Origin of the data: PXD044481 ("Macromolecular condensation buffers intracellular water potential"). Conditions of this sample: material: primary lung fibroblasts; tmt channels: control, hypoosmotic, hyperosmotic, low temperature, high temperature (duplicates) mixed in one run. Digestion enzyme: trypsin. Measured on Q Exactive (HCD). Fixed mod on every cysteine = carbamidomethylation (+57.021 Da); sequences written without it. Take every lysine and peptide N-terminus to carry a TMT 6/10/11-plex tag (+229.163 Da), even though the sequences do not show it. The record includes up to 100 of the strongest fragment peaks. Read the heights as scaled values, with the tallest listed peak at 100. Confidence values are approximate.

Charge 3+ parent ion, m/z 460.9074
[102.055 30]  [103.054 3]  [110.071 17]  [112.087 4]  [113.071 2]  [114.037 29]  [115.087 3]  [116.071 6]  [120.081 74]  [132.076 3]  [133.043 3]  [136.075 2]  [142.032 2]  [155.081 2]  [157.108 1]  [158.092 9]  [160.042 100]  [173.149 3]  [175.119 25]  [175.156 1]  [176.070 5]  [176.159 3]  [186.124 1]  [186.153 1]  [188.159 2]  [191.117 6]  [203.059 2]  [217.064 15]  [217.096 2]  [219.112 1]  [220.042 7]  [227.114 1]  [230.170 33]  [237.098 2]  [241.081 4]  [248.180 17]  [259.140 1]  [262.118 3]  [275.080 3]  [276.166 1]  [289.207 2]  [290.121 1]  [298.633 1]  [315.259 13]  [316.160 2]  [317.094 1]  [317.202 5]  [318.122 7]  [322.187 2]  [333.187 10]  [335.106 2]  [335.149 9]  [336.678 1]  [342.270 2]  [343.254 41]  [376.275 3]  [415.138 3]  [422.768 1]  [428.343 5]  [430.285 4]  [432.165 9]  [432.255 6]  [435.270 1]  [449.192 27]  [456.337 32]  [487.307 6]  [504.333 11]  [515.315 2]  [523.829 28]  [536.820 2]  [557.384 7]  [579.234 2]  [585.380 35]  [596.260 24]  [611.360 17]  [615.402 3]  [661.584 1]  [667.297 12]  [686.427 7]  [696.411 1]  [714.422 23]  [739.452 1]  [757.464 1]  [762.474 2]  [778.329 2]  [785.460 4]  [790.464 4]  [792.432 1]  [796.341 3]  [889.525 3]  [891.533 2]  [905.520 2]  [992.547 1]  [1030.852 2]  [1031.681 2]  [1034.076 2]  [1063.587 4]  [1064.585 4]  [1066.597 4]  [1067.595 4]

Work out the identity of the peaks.
175.119: y(1) +R; 335.149: y(2) +C; 449.192: y(3) +N; 596.260: y(4) +F; 298.633: y(4)(2+); 667.297: y(5) +A; 796.341: y(6) +E; 343.254: b(1) +L; 456.337: b(2) +L; 585.380: b(3) +E; 714.422: b(4) +E; 785.460: b(5) +A; 157.108: y(1)-H2O; 158.092: y(1)-NH3; 318.122: y(2)-NH3; 432.165: y(3)-NH3; 579.234: y(4)-NH3; 290.121: y(4)-NH3(2+); 778.329: y(6)-H2O; 696.411: b(4)-H2O; 315.259: a(1); 428.343: a(2); 557.384: a(3); 686.427: a(4); 757.464: a(5); 191.117: int. AF-CO; 219.112: int. AF; 262.118: int. FN; 275.080: int. NC; 102.055: Imm-E; 112.087: Imm-R-NH3; 120.081: Imm-F; 133.043: Imm-C(cam); 230.170: tag ion

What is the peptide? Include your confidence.
LLEEAFNCR (near certain)